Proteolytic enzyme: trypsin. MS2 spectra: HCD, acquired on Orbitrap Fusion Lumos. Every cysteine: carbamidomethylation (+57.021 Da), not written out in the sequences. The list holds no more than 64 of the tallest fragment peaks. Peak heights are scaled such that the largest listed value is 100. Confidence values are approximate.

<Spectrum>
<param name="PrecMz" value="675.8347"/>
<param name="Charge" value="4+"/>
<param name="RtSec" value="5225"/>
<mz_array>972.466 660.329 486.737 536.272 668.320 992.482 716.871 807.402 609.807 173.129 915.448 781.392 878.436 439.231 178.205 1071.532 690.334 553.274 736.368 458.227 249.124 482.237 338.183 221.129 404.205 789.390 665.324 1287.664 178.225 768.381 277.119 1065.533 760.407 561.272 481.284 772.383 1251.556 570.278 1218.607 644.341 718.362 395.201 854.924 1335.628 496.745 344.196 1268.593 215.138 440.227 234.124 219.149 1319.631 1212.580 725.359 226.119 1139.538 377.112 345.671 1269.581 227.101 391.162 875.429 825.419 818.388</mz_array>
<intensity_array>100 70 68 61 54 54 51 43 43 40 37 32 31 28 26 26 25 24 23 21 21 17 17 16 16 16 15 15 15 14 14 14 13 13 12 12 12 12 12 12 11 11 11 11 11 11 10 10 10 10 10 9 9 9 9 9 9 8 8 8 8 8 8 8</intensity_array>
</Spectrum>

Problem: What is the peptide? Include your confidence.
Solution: TVHTPEAAANFELTFVGPQHAGSYR (firm, 99%)

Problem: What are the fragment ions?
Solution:
482.237	y4
553.274	y5
690.334	y6
345.671	y6(2+)
818.388	y7
915.448	y8
458.227	y8(2+)
972.466	y9
486.737	y9(2+)
1071.532	y10
536.272	y10(2+)
1218.607	y11
609.807	y11(2+)
660.329	y12(2+)
716.871	y13(2+)
781.392	y14(2+)
854.924	y15(2+)
338.183	b3
439.231	b4
665.324	b6
736.368	b7
807.402	b8
404.205	b8(2+)
878.436	b9
992.482	b10
496.745	b10(2+)
570.278	b11(2+)
1268.593	b12
772.383	y14-18(2+)
789.390	b8-18
395.201	b8-18(2+)
561.272	b11-18(2+)
1251.556	b12-17
1065.533	b20-18(2+)
173.129	a2
215.138	LT internal
221.129	TF-28 internal
226.119	PQ internal
227.101	PE internal
249.124	TF internal
277.119	FE internal
391.162	NFE internal

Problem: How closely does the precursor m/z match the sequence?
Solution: The error is +0.2 ppm relative to the theoretical m/z of 675.8346.